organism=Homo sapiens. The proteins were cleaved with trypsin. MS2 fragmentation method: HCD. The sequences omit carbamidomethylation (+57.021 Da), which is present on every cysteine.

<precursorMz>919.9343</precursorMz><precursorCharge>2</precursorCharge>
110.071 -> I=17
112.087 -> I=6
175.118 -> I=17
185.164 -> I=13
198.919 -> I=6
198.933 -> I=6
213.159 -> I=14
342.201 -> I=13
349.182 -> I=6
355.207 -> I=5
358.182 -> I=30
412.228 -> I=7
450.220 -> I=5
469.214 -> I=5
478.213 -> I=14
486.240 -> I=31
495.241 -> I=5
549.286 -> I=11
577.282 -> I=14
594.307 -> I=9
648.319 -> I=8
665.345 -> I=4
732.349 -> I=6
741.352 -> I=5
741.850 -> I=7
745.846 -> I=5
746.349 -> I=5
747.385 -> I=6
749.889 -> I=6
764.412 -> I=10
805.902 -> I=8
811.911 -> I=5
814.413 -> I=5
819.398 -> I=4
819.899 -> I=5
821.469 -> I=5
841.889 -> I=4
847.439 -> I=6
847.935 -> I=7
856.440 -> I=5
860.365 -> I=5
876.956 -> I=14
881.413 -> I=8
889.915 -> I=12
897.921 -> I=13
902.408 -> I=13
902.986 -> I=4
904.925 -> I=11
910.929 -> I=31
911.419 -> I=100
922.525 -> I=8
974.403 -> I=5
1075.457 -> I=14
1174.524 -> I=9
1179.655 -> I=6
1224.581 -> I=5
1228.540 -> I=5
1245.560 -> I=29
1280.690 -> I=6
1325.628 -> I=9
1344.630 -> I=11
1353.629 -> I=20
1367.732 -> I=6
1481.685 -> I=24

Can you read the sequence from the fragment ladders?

The precursor m/z of 919.9343 at charge 2+ translates to a neutral mass of 1837.854 Da.

y ladder (C-terminus first), start = water + proton (19.018):
y1 175.118: +156.100 = R
y3 349.182: +174.064 = tentatively S + S
y4 486.240: +137.058 = H
y ion 860.365: +374.125 = a gap that this step does not resolve
y ion 974.403: +114.038 = N
y ion 1075.457: +101.054 = T
y ion 1174.524: +99.067 = V
y ion 1245.560: +71.036 = A
y ion 1344.630: +99.070 = V
y ion 1481.685: +137.055 = H
Gap from the last y ion to MH+: 357.18 = a gap that this step does not resolve

The b ladder begins at 1.007 (a proton) and is read from the N-terminus:
b ion 358.182: +357.175 = a gap that this step does not resolve
b ion 495.241: +137.059 = H
b ion 594.307: +99.066 = V
b ion 665.345: +71.038 = A
b ion 764.412: +99.067 = V
b ion 1224.581: +460.169 = a gap that this step does not resolve
b ion 1353.629: +129.048 = E

Joining the ladders at b 1224.581 and y 860.365: 245.08 = a gap that could be M + N

What the steps support is <gap 357.175>HVAVTN<gap 245.08>EH<gap 174.064>R; they leave the rest open.

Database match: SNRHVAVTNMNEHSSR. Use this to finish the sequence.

357.175 = SNR (calculated 357.176)
245.08 = MN (calculated 245.083)
174.064 = SS (calculated 174.064)
Peptide mass: 1837.860 Da (calculated).

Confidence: 0.99
Peak labels: 911.42 p-NH3++, 910.93 p-H2O++, 486.24 y4, 358.18 b3, 1245.56 y11, 1481.69 y13, 1353.63 b12, 110.07 Imm-H, 175.12 y1, 577.28 b5-NH3, 478.21 b4-NH3, 1075.46 y9, 1344.63 y12, 764.41 b7, 594.31 b5, 1174.52 y10, 1325.63 a12, 648.32 b6-NH3, 741.85 y13++ M+1, 747.39 b7-NH3, 349.18 y3, 112.09 Imm-R-NH3, 860.37 y7, 741.35 y13++, 746.35 b13++ M+1, 469.21 y4-NH3, 974.40 y8, 745.85 b13++, 1228.54 y11-NH3, 819.90 y14++ M+1, 1224.58 b11, 495.24 b4, 665.35 b6, 819.40 y14++